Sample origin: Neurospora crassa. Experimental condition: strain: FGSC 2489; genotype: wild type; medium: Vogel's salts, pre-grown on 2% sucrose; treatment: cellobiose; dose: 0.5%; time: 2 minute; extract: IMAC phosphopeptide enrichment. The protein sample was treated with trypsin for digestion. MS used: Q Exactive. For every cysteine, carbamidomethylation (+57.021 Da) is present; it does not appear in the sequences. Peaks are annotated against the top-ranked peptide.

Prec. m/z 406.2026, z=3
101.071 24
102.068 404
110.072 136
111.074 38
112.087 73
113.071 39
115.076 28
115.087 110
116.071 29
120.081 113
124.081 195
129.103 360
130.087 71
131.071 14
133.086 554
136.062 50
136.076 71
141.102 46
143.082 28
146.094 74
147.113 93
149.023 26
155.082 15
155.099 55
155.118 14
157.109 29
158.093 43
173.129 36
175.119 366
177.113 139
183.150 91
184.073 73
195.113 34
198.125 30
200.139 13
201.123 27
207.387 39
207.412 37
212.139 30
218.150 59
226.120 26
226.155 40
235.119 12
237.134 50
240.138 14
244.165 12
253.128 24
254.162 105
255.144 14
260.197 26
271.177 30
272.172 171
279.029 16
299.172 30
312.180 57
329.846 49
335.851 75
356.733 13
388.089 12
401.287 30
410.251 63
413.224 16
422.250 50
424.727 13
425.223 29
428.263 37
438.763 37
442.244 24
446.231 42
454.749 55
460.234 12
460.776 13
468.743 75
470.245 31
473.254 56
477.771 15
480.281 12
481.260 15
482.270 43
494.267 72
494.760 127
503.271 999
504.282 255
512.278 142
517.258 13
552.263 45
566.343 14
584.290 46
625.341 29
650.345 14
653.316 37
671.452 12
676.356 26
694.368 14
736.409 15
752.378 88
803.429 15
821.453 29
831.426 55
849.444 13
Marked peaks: 175.119 = y(1) +R | 312.180 = y(2) +H | 413.224 = y(3) +T | 470.245 = y(4) +G | 584.290 = y(6) +GG | 552.263 = y(10) 2+ | 157.109 = y(1)-H2O | 158.093 = y(1)-NH3 | 653.316 = y(7)-H3PO4 | 752.378 = y(8)-H3PO4 | 454.749 = y(9)-H3PO4 2+ | 503.271 = y(10)-H3PO4 2+ | 183.150 = a(2) | 110.072 = Imm-H | 112.087 = Imm-R-NH3
Proposed peptide: IPRVS[Phospho]GGGTHR
Est. probability: 0.99
Calculated monoisotopic mass: 1215.5874 Da | Bond coverage: 6 of 10 | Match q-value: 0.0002 | Order not fixed by the main ion series: P2-S5